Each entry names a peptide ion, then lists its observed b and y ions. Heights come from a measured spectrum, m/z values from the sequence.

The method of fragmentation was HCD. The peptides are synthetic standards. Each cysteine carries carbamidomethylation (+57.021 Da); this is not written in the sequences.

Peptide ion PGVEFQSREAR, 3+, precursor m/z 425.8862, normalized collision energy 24
<pre>
589.799	100 y10(2+)
561.289	29 y9(2+)
511.754	23 y8(2+)
447.233	12 y7(2+)
155.081	11 b2
246.156	6 y2
515.751	4 b9(2+)
383.193	3 b4
175.119	3 y1
254.150	3 b3
530.261	2 b5
373.699	1 y6(2+)
</pre>

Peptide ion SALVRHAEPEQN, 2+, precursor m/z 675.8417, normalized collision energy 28
<pre>
487.215	100 y4
864.469	95 b8
609.815	71 b11(2+)
545.786	27 b10(2+)
261.119	27 y2
735.426	19 b7
1090.564	16 b10
527.330	12 b5
272.160	11 b3
432.738	10 b8(2+)
481.264	9 b9(2+)
664.389	9 b6
596.807	8 y10(2+)
616.257	7 y5
980.454	6 y8
133.061	5 y1
824.353	4 y7
159.076	4 b2
1079.523	3 y9
390.162	3 y3
540.265	3 y9(2+)
371.229	2 b4
961.521	2 b9
687.294	2 y6
1218.623	1 b11
632.326	1 y11(2+)
1192.607	1 y10
368.217	1 b7(2+)
490.731	1 y8(2+)
332.698	1 b6(2+)
</pre>

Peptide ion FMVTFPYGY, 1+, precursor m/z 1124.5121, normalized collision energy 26
<pre>
499.219	100 y4
646.287	19 y5
378.185	8 b3
626.301	8 b5
479.232	6 b4
279.116	5 b2
747.335	5 y6
402.166	4 y3
943.438	2 b8
846.403	2 y7
886.417	2 b7
723.353	1 b6
239.103	1 y2
182.081	1 y1
</pre>

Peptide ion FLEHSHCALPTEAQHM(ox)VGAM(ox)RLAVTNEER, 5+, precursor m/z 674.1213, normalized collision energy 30
<pre>
758.032	100 y20(3+)
491.714	98 b8(2+)
456.195	41 b7(2+)
548.256	34 b9(2+)
731.378	26 y13(2+)
304.162	18 y2
261.160	16 b2
681.843	15 y12(2+)
982.420	14 b8
804.895	14 y14(2+)
1095.504	13 b9
873.425	12 y15(2+)
725.681	11 y19(3+)
175.119	11 y1
751.352	10 b6
582.619	9 y15(3+)
795.727	8 y21(3+)
328.145	8 b8(3+)
653.333	7 y11(2+)
818.400	7 y7
747.363	7 y6
819.406	7 y22(3+)
376.180	7 b6(2+)
937.454	6 y16(2+)
691.998	6 y18(3+)
711.827	5 b12(2+)
1136.544	4 y20(2+)
1037.494	4 y18(2+)
648.295	4 y5
617.814	4 y10(2+)
625.305	3 y16(3+)
648.984	3 y17(3+)
647.306	3 b11(2+)
390.202	3 b3
</pre>

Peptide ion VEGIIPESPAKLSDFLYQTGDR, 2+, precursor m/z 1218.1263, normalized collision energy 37
<pre>
286.140	100 b3
229.118	43 b2
999.489	39 y8
399.224	25 b4
1201.548	25 y10
1314.632	22 y11
175.119	19 y1
1923.945	18 y17
1610.817	17 y14
739.337	11 y6
1697.849	8 y15
1442.727	8 y12
448.215	7 y4
1114.516	7 y9
852.421	6 y7
576.274	5 y5
849.428	4 y15(2+)
347.167	4 y3
1513.765	4 y13
805.912	3 y14(2+)
962.476	3 y17(2+)
</pre>

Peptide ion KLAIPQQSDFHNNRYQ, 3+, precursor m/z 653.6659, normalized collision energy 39
<pre>
147.076	100 y1
694.327	74 y5
978.454	54 y7
831.386	39 y6
1180.513	35 y9
767.345	32 y12(2+)
580.284	28 y4
1308.572	27 y10
313.223	20 b3
242.186	20 b2
1093.481	18 y8
416.196	17 y6(2+)
426.307	15 b4
310.140	13 y2
466.241	10 y3
489.731	10 y7(2+)
654.789	9 y10(2+)
</pre>

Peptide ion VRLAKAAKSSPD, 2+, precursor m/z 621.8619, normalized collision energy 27
<pre>
231.098	100 y2
506.817	70 b10(2+)
1012.626	38 b10
555.343	29 b11(2+)
838.562	21 b8
318.130	19 y3
419.785	14 b8(2+)
463.301	13 b9(2+)
925.594	10 b9
568.393	9 b5
639.430	9 b6
405.162	8 y4
710.467	7 b7
</pre>

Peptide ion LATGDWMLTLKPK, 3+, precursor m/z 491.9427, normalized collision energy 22
<pre>
645.350	100 y11(2+)
680.868	38 y12(2+)
185.128	24 b2
586.392	12 y5
594.826	11 y10(2+)
699.476	7 y6
244.166	5 y2
485.345	4 y4
508.802	3 y8(2+)
350.242	3 y6(2+)
372.261	3 y3
775.344	2 b7
566.315	2 y9(2+)
293.700	2 y5(2+)
286.176	2 b3
644.304	1 b6
830.517	1 y7
415.762	1 y7(2+)
147.113	1 y1
458.225	1 b5
1016.596	1 y8
664.358	1 b12(2+)
1188.645	1 y10
888.428	1 b8
243.176	1 y4(2+)
989.476	1 b9
1131.623	1 y9
</pre>

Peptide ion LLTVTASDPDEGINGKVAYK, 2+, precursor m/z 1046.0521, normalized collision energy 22
<pre>
1290.669	100 y12
801.435	64 b8
932.968	26 y18(2+)
1078.589	19 y10
1492.728	18 y14
381.213	14 y3
832.910	14 y16(2+)
310.176	12 y2
949.547	11 y9
1664.813	11 y16
1013.515	11 b10
1405.696	10 y13
1563.765	10 y15
882.444	9 y17(2+)
328.223	9 b3
480.282	9 y4
599.376	9 b6
528.339	8 b5
1142.558	7 b11
1611.822	7 b16
1710.891	7 b17
779.441	6 y7
972.999	5 b19(2+)
427.292	5 b4
686.408	5 b7
147.113	4 y1
</pre>

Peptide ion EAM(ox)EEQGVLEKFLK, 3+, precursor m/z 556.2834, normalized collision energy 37
<pre>
777.487	100 y6
664.403	71 y5
147.113	63 y1
407.265	59 y3
535.360	54 y4
389.247	46 y6(2+)
260.197	34 y2
933.577	34 y8
467.292	11 y8(2+)
201.087	10 b2
876.555	10 y7
348.122	10 b3
660.364	8 y11(2+)
531.321	7 y9(2+)
1061.635	5 y9
595.843	4 y10(2+)
477.165	4 b4
438.781	4 y7(2+)
1190.678	3 y10
332.705	3 y5(2+)
606.208	3 b5
268.184	3 y4(2+)
733.882	3 y12(2+)
1319.721	1 y11
</pre>

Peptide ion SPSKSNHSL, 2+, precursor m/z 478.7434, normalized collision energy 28
<pre>
470.236	100 y4
435.227	78 y8(2+)
369.680	75 b7(2+)
413.196	71 b8(2+)
185.092	58 b2
219.134	56 y2
772.395	55 y7
685.363	39 y6
738.353	33 b7
110.071	25 imm H
</pre>

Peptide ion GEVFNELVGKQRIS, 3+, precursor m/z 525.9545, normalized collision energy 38
<pre>
688.410	100 y6
787.478	73 y7
187.071	65 b2
572.328	30 y10(2+)
645.862	27 y11(2+)
900.562	24 y8
1143.648	18 y10
515.306	14 y9(2+)
631.389	13 y5
1029.605	11 y9
106.050	11 y1
503.294	11 y4
394.243	10 y7(2+)
286.140	9 b3
</pre>

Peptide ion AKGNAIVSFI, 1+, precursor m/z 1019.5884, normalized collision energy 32
<pre>
555.325	100 b6
654.393	70 b7
442.241	55 b5
371.204	34 b4
200.139	26 b2
741.425	26 b8
888.494	19 b9
279.170	12 y2
</pre>

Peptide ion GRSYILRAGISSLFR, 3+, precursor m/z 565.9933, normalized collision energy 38
<pre>
175.119	100 y1
741.925	75 y13(2+)
609.336	48 y5
631.354	43 b12(2+)
687.896	38 b13(2+)
560.335	36 y10(2+)
850.478	35 y8
577.309	32 b5
779.441	31 y7
698.409	29 y12(2+)
616.877	26 y11(2+)
464.225	20 b4
761.430	19 b14(2+)
423.751	18 b7(2+)
522.303	15 y4
690.393	13 b6
214.130	12 b2
322.187	11 y2
722.420	10 y6
503.793	6 y9(2+)
544.322	6 b10(2+)
587.838	5 b11(2+)
435.271	5 y3
487.780	4 b9(2+)
301.162	4 b3
846.494	3 b7
218.139	2 y3(2+)
</pre>